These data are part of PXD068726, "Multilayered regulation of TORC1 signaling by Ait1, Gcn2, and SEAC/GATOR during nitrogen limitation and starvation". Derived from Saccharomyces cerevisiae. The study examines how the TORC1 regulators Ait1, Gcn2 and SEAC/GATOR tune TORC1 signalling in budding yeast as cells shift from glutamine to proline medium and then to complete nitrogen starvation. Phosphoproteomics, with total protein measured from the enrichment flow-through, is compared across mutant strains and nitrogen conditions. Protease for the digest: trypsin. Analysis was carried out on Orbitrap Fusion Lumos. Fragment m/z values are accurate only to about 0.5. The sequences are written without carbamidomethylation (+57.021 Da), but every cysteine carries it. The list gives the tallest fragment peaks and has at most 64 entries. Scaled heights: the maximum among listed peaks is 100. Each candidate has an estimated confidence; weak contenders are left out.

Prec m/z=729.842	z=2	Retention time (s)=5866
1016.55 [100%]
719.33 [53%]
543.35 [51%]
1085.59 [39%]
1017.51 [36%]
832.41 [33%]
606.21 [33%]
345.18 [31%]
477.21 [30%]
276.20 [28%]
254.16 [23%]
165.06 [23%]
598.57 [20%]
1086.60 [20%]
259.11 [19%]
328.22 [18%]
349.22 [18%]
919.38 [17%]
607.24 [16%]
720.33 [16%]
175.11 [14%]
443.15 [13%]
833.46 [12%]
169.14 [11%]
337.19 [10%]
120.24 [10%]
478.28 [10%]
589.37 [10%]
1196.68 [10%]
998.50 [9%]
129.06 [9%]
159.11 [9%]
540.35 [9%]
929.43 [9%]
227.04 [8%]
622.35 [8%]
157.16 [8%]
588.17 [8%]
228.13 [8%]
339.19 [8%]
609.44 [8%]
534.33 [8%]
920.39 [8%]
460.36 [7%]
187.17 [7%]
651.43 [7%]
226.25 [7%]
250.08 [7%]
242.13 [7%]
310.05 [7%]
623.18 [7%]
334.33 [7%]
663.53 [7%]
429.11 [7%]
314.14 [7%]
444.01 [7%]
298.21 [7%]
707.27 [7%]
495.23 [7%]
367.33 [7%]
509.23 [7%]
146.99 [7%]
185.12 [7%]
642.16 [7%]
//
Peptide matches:
* FQS[Phospho]PSLLEQSSR 0.99
Modified residues: phosphorylation on S3; Elemental formula: C59H96N17O24P; Calculated mass: 1457.6552 Da; Cleavages seen: 9 of 11; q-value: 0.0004; From protein: Chromatin structure-remodeling complex subunit RSC1 (RSC1, P53236); Stretches of unproven order: F1-Q2
Annotated peaks:
mz,ion
1016.55,y9
719.33,y6
543.35,y10-H3PO4^2
1085.59,y10-H3PO4
1017.51,y9 isotope
832.41,y7
606.21,y5
345.18,b3-H3PO4
477.21,y4
276.20,b2
1086.60,y10-H3PO4 isotope
259.11,b2-NH3
349.22,y3
919.38,y8
607.24,y5 isotope
720.33,y6 isotope
175.11,y1
443.15,b3
833.46,y7 isotope
478.28,y4 isotope
998.50,y9-H2O
540.35,b4
157.16,y1-H2O
588.17,y5-H2O
920.39,y8 isotope
642.16,b6-H3PO4